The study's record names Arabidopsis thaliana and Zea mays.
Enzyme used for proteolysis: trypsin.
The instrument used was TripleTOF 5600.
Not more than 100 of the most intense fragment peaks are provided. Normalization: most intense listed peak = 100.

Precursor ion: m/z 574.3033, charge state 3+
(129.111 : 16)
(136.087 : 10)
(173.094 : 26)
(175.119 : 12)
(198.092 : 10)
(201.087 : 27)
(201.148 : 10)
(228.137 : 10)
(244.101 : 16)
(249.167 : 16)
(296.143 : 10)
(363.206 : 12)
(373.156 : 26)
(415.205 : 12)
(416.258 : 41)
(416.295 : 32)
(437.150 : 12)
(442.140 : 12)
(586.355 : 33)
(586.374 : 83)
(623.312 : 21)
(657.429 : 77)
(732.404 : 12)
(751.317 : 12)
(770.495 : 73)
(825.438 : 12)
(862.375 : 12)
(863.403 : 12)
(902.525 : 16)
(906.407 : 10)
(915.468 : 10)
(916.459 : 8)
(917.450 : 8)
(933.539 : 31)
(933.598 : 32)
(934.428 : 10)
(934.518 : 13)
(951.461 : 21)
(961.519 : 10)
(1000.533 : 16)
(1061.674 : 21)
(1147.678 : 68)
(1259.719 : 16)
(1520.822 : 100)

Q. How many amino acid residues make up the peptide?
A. The peptide is 17 residues long.

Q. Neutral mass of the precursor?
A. 1719.888 Da, where the mass equals 3 times (m/z − 1.00728).

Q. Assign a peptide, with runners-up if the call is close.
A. AEGDAESKYLAGLGIAR (0.99)

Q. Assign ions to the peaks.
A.
173.094,a2
175.119,y1
201.087,b2
228.137,GLG internal
416.258,y4
586.374,y6
657.429,y7
732.404,y14^2
770.495,y8
825.438,y16^2
933.539,y9
1061.674,y10
1259.719,y12-H2O
1520.822,y15